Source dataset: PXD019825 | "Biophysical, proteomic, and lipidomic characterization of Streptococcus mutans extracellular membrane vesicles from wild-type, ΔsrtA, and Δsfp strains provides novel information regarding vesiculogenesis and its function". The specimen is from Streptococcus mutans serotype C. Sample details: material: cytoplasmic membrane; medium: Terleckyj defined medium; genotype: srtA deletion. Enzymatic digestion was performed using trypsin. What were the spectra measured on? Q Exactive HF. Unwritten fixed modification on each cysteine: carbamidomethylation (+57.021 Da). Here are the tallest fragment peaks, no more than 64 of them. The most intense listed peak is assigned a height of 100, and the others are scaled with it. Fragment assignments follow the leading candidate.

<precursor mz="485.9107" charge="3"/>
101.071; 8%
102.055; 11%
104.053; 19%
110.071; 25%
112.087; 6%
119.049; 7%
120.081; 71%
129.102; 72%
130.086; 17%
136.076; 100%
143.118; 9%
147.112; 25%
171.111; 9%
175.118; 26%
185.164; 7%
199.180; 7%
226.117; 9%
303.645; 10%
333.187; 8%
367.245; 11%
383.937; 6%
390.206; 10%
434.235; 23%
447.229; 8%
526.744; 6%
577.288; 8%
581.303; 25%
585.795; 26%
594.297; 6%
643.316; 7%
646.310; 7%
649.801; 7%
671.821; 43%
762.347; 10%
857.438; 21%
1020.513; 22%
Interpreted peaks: 112.09 imm(R-NH3); 120.08 imm(F); 136.08 imm(Y); 143.12 a2; 171.11 b2; 175.12 y1; 333.19 y3; 434.24 y4; 581.30 y5; 643.32 y10^2; 671.82 y11^2; 762.35 b6; 857.44 y7; 1020.51 y8
Proposed sequence: LGDKYYLFTASR plus a sodium ion in place of a proton (+21.982 Da), site not determined
Chance of being right: 0.90
Protein match: Levansucrase (ftf, P11701) | Position in protein: 506-517 | Precursor neutral mass: 1454.710 Da